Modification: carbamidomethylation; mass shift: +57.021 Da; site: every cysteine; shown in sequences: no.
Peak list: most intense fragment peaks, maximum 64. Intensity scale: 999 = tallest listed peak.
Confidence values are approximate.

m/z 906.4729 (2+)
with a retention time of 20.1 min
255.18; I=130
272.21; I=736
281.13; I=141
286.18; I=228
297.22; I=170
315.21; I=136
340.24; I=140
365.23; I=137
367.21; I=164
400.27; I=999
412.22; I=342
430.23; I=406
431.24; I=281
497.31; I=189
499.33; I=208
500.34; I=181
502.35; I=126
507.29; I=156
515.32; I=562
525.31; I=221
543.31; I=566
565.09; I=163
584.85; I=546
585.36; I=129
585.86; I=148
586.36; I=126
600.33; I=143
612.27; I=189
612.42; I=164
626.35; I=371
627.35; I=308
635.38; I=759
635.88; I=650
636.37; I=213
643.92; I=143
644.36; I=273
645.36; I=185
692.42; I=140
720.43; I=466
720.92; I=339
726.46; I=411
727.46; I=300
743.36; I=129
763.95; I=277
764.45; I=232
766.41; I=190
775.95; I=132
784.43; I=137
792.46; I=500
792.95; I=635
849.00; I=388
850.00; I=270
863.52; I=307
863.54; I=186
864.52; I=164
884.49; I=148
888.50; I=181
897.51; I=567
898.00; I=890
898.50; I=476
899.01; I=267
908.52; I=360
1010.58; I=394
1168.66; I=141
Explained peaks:
y(2)-NH3: 255.18
y(2): 272.21
b(3): 286.18
y(3): 400.27
b(5)-H2O: 412.22
b(5): 430.23
y(4): 499.33
a(6): 515.32
b(6)-H2O: 525.31
b(6): 543.31
y(10)++: 584.85
y(5): 612.27
b(7)-H2O: 626.35
y(11)++: 635.38
b(7): 644.36
y(13)++: 720.43
y(6): 726.46
y(14)++: 763.95
b(9)-H2O: 784.43
y(15)++: 792.46
y(16)++: 849.00
y(7): 863.52
precursor-H2O++: 897.51
y(8): 1010.58
y(10): 1168.66
Sequence: DLGSGLTGTFHNLVQPR (99%)
Calculated monoisotopic mass: 1810.9326 Da | Intensity explained: 52% | Bond coverage: 14 of 16 | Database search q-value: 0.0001 | Protein: 1,3-beta-glucan synthase component GSC2 (GSC2, P40989) | Organism: Saccharomyces cerevisiae | Measured neutral mass: 1810.931 Da

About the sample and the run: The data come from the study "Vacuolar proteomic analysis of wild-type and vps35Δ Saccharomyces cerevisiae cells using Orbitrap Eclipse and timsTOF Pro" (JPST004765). Sample organism: Saccharomyces cerevisiae. Vacuoles isolated from stationary-phase yeast cells; label-free LC-MS/MS acquired on Orbitrap Eclipse and timsTOF Pro for cross-validation. Conditions of this sample: strain: BY4741; material: isolated vacuoles; genotype: vps35 deletion; time: stationary phase. Proteins were proteolysed with trypsin. Fragment tolerance: 0.5 m/z.